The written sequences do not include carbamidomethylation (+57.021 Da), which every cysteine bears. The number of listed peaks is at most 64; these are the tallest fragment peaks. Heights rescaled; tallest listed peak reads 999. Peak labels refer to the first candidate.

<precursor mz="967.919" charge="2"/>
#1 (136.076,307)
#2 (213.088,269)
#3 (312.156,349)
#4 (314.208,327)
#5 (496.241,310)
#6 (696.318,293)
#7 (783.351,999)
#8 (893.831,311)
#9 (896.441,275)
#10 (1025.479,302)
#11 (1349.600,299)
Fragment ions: 136.076 = imm. Y; 213.088 = b2-H2O; 312.156 = b3-H2O; 496.241 = y4; 696.318 = y6; 783.351 = y7; 896.441 = y8; 1025.479 = y9
Peptide: ETVQECYELSAEYEGK (0.90)
Mods: only the fixed ones | Theoretical neutral mass: 1933.8251 Da | Matched intensity: 77% | Cleavages seen: 5 of 15 | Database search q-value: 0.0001

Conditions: The sample is from Solanum lycopersicum. Conditions of this sample: strain: Micro-Tom; material: stamens from 10 mm floral buds. The protease here was trypsin. Spectrometer: Q Exactive.